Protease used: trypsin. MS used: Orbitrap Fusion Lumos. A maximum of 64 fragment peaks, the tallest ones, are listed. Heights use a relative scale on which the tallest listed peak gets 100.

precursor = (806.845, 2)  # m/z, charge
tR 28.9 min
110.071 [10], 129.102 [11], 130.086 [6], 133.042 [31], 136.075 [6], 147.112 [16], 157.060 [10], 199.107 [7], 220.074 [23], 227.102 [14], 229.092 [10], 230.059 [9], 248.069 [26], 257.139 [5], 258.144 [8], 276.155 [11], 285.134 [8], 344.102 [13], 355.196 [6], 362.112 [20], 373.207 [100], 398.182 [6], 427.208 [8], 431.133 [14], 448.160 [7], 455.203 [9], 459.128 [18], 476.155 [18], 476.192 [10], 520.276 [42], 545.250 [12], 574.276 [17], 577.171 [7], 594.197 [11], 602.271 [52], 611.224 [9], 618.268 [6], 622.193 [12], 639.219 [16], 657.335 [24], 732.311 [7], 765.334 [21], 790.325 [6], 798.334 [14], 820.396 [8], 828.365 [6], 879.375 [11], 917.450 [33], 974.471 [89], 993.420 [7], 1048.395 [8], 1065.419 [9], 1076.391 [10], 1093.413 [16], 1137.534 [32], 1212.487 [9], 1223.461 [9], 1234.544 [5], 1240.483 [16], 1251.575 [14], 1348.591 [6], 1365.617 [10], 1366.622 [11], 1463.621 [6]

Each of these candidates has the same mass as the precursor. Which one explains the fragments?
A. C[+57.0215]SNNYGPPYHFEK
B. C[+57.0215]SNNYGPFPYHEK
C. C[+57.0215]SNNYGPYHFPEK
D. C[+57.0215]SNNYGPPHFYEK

C, namely C[+57.0215]SNNYGPYHFPEK. Matched ions (b and y): 12 for A, 12 for B, 17 for C and 12 for D.

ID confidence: almost certain
Fragment assignments: 373.207 -> y3 | 974.471 -> y8 | 520.276 -> y4 | 917.450 -> y7 | 1137.534 -> y9 | 133.042 -> a1 | 248.069 -> b2 | 657.335 -> y5 | 220.074 -> a2 | 362.112 -> b3 | 459.128 -> b4-NH3 | 476.155 -> b4 | 1240.483 -> b10 | 147.112 -> y1 | 639.219 -> b5 | 1093.413 -> b9 | 798.334 -> parent-NH3++ | 1251.575 -> y10 | 227.102 -> internal PE | 344.102 -> b3-H2O | 545.250 -> internal PYHF | 622.193 -> b5-NH3 | 1366.622 -> y11 M+1 | 276.155 -> y2 | 129.102 -> y1-H2O | 110.071 -> H immonium | 1076.391 -> b9-NH3 | 1365.617 -> y11 | 229.092 -> internal NN | 1223.461 -> b10-NH3 | 611.224 -> a5 | 1212.487 -> a10 | 230.059 -> b2-H2O | 455.203 -> internal GPYH | 1065.419 -> a9 | 285.134 -> internal HF | 258.144 -> y2-H2O | 820.396 -> y6 | 199.107 -> internal PE-CO | 448.160 -> a4 | 130.086 -> y1-NH3 | 136.075 -> Y immonium | 1348.591 -> y11-NH3 | 355.196 -> y3-H2O | 398.182 -> internal PYH | 1234.544 -> y10-NH3 | 257.139 -> internal HF-CO